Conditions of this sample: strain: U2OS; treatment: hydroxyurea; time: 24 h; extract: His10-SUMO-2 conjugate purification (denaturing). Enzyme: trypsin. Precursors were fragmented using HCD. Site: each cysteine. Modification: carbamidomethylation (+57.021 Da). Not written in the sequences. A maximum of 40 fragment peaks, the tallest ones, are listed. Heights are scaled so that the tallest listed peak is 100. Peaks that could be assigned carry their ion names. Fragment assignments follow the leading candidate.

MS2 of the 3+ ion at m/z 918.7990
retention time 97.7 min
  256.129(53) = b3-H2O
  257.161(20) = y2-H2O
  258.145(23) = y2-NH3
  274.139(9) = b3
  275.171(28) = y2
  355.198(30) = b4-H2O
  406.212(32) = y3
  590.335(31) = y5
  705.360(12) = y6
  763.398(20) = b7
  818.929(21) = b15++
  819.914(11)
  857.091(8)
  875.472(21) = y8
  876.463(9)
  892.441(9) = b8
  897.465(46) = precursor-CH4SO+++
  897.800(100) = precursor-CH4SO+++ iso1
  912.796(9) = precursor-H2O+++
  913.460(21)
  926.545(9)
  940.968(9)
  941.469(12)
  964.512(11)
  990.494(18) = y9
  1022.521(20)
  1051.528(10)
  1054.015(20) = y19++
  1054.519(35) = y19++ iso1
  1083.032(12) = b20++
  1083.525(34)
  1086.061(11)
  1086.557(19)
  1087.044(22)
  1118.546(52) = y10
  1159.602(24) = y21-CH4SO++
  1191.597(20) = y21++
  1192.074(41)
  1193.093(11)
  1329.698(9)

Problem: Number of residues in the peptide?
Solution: The peptide has 25 residues.

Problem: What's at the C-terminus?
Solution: Lysine, symbol K.

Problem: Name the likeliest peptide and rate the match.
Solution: VSSVFKDEATVRM[+15.9949]AVQDAVDALMQK (99%)

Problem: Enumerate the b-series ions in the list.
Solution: b3, b7, b8, b15 and b20.

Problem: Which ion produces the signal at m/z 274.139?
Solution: The ion observed at m/z 274.139 is b3. It represents the first 3 residues (VSS), charge 1+.